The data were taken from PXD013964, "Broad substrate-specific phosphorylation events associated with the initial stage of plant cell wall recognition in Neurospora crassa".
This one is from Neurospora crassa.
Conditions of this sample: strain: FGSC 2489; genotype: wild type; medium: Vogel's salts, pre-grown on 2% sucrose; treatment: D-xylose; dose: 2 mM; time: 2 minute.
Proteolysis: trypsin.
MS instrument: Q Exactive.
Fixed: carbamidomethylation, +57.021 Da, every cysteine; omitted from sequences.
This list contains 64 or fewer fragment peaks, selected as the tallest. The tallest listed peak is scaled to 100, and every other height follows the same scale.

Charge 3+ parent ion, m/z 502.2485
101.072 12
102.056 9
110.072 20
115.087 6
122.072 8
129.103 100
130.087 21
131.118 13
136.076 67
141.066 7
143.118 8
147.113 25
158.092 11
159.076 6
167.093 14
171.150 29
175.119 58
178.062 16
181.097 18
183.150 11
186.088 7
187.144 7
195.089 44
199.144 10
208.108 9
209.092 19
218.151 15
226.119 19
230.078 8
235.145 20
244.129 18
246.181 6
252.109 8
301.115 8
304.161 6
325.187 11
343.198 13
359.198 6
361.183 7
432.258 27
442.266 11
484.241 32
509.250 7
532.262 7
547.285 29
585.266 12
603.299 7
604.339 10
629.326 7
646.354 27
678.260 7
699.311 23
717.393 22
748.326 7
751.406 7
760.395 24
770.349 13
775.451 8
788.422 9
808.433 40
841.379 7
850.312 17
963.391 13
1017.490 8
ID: QPYVDNAAVDKER
Certainty: 0.99
Chemical formula: C64H101N19O23
Mass error: -5.4 ppm
Share of listed intensity explained: 40%
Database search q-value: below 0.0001
Measured neutral mass: 1503.724 Da
Order not fixed by the main ion series: Q1-P2, Y3-V4, D5-N6
Peak labels: 101.07 a1, 102.06 imm E, 136.08 imm Y, 158.09 y1-NH3, 175.12 y1, 208.11 b2-H2O, 209.09 b2-NH3, 226.12 b2, 301.12 int(DNA), 304.16 y2, 343.20 int(VDK), 359.20 y6^2, 361.18 a3, 432.26 y3, 509.25 y9^2, 547.29 y4, 585.27 b5-H2O, 629.33 y5-NH3, 646.35 y5, 699.31 b6-H2O, 717.39 y6, 770.35 b7-H2O, 788.42 y7, 841.38 b8-H2O, 1017.49 y9